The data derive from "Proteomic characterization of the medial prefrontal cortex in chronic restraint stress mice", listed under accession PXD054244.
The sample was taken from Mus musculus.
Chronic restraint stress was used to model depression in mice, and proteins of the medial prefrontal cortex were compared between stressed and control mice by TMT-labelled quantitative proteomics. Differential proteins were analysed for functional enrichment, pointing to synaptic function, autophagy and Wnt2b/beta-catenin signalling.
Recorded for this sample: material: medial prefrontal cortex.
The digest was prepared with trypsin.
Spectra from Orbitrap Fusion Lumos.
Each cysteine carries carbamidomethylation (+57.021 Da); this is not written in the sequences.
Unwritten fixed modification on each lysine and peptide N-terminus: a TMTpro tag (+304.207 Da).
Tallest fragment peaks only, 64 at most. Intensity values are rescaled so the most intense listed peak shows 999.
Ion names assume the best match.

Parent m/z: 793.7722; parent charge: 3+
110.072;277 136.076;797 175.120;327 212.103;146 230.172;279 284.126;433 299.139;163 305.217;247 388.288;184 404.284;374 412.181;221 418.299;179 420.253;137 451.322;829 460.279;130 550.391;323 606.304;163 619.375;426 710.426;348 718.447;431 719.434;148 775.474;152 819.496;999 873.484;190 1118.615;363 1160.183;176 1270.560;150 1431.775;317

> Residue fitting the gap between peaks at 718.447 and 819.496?
The interval measures 101.049 and matches threonine (T), residue mass 101.048.

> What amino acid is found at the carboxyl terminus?
K (lysine).

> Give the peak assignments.
451.322: y1; 550.391: y2; 710.426: y3; 873.484: y4; 418.299: b1; 619.375: b3; 718.447: b4; 819.496: b5; 284.126: int(PAD); 412.181: int(PADAG); 136.076: imm. Y; 305.217: intact tag

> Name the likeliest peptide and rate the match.
ISNVTPADAGIYYCVK (confident)

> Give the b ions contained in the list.
b1, b3, b4 and b5.

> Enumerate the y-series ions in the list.
y1, y2, y3 and y4.

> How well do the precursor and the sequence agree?
The expected m/z is 793.7673, making the error +6.2 ppm.

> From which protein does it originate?
Tyrosine-protein phosphatase non-receptor type substrate 1 (Sirpa, P97797), residues 108 to 123.